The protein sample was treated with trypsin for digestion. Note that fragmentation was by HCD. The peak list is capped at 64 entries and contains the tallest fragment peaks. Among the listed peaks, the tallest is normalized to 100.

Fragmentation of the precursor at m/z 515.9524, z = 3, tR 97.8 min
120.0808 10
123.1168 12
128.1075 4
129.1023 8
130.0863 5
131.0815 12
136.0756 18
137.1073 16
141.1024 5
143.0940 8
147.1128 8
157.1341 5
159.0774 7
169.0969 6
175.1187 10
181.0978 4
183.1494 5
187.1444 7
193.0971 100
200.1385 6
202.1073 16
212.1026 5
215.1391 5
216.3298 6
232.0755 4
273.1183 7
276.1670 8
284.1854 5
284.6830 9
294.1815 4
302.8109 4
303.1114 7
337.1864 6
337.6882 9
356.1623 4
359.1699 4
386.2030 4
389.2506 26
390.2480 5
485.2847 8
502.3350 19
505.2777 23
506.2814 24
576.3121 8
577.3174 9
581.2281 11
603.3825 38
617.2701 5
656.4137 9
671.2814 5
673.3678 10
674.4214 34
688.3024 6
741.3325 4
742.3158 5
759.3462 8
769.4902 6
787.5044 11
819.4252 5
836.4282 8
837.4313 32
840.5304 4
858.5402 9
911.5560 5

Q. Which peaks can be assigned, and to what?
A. 603.3825 -> y5, 674.4214 -> y6, 389.2506 -> y3, 502.3350 -> y4, 131.0815 -> a2, 787.5044 -> y7, 175.1187 -> y1, 656.4137 -> y6-H2O, 858.5402 -> y8, 759.3462 -> b8, 276.1670 -> y2, 273.1183 -> b3, 159.0774 -> b2, 303.1114 -> int. C[+57.0215]AA, 769.4902 -> y7-H2O, 688.3024 -> b7, 671.2814 -> b7-NH3, 742.3158 -> b8-NH3, 617.2701 -> b6, 840.5304 -> y8-H2O, 741.3325 -> b8-H2O, 386.2030 -> b4

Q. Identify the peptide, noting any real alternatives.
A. SANLC[+57.0215]AAALATILTR, 0.99

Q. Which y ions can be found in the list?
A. y1, y2, y3, y4, y5, y6, y7 and y8.

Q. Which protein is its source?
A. Hexokinase HKDC1 (Hkdc1, Q91W97), residues 382 to 396.

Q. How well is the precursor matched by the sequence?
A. Error +0.6 ppm vs. calculated m/z 515.9521.